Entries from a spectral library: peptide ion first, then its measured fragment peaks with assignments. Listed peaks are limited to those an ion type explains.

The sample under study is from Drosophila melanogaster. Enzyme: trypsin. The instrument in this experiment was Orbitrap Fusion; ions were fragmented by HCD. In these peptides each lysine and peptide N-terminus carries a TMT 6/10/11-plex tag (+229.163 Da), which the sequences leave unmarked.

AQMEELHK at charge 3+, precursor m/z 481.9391
- mz 223.156; rel 3; annotation internal LH-CO
- mz 230.171; rel 54; annotation cleaved tag
- mz 241.083; rel 5; annotation internal EE-H2O
- mz 251.151; rel 5; annotation internal LH
- mz 257.172; rel 92; annotation y2 2+
- mz 259.093; rel 3; annotation internal EE
- mz 261.091; rel 3; annotation internal ME
- mz 273.214; rel 5; annotation a1
- mz 301.209; rel 17; annotation b1
- mz 313.715; rel 7; annotation y3 2+
- mz 359.251; rel 2; annotation y1-NH3
- mz 369.231; rel 3; annotation y4-H2O 2+
- mz 376.277; rel 100; annotation y1
- mz 401.273; rel 6; annotation a2
- mz 429.268; rel 55; annotation b2
- mz 495.327; rel 3; annotation y2-H2O
- mz 513.338; rel 52; annotation y2
- mz 532.315; rel 8; annotation a3
- mz 560.310; rel 25; annotation b3
- mz 626.423; rel 7; annotation y3
- mz 661.359; rel 9; annotation a4
- mz 689.354; rel 33; annotation b4
- mz 755.467; rel 3; annotation y4
- mz 790.403; rel 12; annotation a5
- mz 818.398; rel 30; annotation b5
- mz 931.484; rel 4; annotation b6
ID confidence: almost certain, 99%

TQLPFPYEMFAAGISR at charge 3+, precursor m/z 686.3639
- mz 120.081; rel 10; annotation immonium F
- mz 136.076; rel 4; annotation immonium Y
- mz 175.119; rel 10; annotation y1
- mz 230.170; rel 10; annotation cleaved tag
- mz 233.128; rel 33; annotation internal PY-CO
- mz 245.123; rel 6; annotation y2-NH3
- mz 261.123; rel 19; annotation internal PY
- mz 262.151; rel 4; annotation y2
- mz 293.113; rel 4; annotation internal YE
- mz 331.217; rel 7; annotation b1
- mz 390.165; rel 29; annotation internal PYE
- mz 431.281; rel 4; annotation a2
- mz 432.256; rel 16; annotation y4
- mz 441.266; rel 3; annotation b2-H2O
- mz 459.276; rel 53; annotation b2
- mz 503.293; rel 21; annotation y5
- mz 521.206; rel 4; annotation internal PYEM
- mz 544.365; rel 20; annotation a3
- mz 572.360; rel 100; annotation b3
- mz 574.330; rel 28; annotation y6
- mz 669.413; rel 12; annotation b4
- mz 721.399; rel 36; annotation y7
- mz 788.486; rel 28; annotation a5
- mz 816.481; rel 90; annotation b5
- mz 852.439; rel 32; annotation y8
- mz 963.472; rel 4; annotation y9-H2O
- mz 981.482; rel 29; annotation y9
- mz 1076.597; rel 3; annotation b7
- mz 1144.544; rel 19; annotation y10
- mz 1205.640; rel 7; annotation b8
- mz 1241.597; rel 21; annotation y11
ID confidence: almost certain, 99%

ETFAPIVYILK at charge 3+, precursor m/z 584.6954
- mz 120.081; rel 6; annotation immonium F
- mz 136.076; rel 31; annotation immonium Y
- mz 183.149; rel 11; annotation internal PI-CO
- mz 211.144; rel 7; annotation internal PI
- mz 230.170; rel 18; annotation cleaved tag
- mz 359.213; rel 4; annotation b1
- mz 376.275; rel 61; annotation y1
- mz 460.260; rel 9; annotation b2
- mz 489.359; rel 79; annotation y2
- mz 602.443; rel 30; annotation y3
- mz 607.328; rel 20; annotation b3
- mz 650.371; rel 7; annotation a4
- mz 678.365; rel 100; annotation b4
- mz 765.507; rel 26; annotation y4
- mz 775.418; rel 11; annotation b5
- mz 860.507; rel 8; annotation a6
- mz 864.576; rel 6; annotation y5
- mz 888.502; rel 55; annotation b6
- mz 959.577; rel 4; annotation a7
- mz 987.570; rel 25; annotation b7
ID confidence: almost certain, 99%

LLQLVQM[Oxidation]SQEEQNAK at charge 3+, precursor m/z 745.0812
- mz 216.098; rel 8; annotation internal SQ
- mz 230.170; rel 74; annotation cleaved tag
- mz 315.259; rel 9; annotation a1
- mz 343.254; rel 22; annotation b1
- mz 345.122; rel 6; annotation internal QM[Oxidation]S-H2O
- mz 363.133; rel 6; annotation internal QM[Oxidation]S
- mz 376.275; rel 65; annotation y1
- mz 447.312; rel 45; annotation y2
- mz 456.338; rel 26; annotation b2
- mz 561.355; rel 46; annotation y3
- mz 584.396; rel 80; annotation b3
- mz 669.486; rel 11; annotation a4
- mz 672.387; rel 15; annotation y4-NH3
- mz 689.414; rel 24; annotation y4
- mz 697.481; rel 100; annotation b4
- mz 768.554; rel 9; annotation a5
- mz 796.549; rel 71; annotation b5
- mz 800.446; rel 6; annotation y5-H2O
- mz 818.457; rel 24; annotation y5
- mz 924.608; rel 36; annotation b6
- mz 930.473; rel 7; annotation y6-NH3
- mz 947.499; rel 18; annotation y6
- mz 1162.589; rel 7; annotation y8
ID confidence: almost certain, 99%